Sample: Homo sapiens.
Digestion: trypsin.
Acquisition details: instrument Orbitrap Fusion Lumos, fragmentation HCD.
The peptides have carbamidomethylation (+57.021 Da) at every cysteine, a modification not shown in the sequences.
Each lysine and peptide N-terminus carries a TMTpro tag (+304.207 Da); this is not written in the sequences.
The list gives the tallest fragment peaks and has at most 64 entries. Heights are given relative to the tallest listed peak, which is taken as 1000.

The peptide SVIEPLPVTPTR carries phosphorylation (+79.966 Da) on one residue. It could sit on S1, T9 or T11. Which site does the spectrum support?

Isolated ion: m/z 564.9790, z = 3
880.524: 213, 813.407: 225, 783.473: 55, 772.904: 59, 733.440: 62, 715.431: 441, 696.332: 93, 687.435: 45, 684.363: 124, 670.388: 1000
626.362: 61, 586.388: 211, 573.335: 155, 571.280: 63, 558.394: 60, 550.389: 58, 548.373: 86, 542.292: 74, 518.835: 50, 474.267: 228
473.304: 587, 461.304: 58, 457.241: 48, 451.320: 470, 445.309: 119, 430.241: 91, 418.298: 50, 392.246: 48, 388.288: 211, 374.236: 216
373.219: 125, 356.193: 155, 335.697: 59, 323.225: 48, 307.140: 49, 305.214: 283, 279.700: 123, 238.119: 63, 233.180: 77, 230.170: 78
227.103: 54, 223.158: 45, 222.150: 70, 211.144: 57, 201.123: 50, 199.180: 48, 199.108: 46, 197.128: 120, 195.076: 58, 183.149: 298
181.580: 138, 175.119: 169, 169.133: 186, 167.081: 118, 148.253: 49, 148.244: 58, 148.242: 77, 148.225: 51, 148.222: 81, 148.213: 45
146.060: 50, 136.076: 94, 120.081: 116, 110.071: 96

The site is S1: S(+79.97)VIEPLPVTPTR. The signal assigned to y4 at 474.267, y6 at 670.388 and b4 at 813.407 is compatible with S1 and not with T9. Compatible with y4 at 474.267, y6 at 670.388 and b4 at 813.407: S1. Not compatible: T11.

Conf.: almost certain, 99%
Fragment annotation:
670.39 → y6
473.30 → b2-98
715.43 → b4-98
183.15 → int. PL-28
305.21 → cleaved tag
474.27 → y4
813.41 → b4
880.52 → y8
586.39 → b3-98
169.13 → int. PV-28
175.12 → y1
573.34 → y5
356.19 → y3-17
373.22 → y3
684.36 → b3
197.13 → int. PV
571.28 → b2
335.70 → y6(2+)
211.14 → int. PL
783.47 → y7
227.10 → int. EP
201.12 → int. VT
457.24 → y4-17
199.11 → int. TP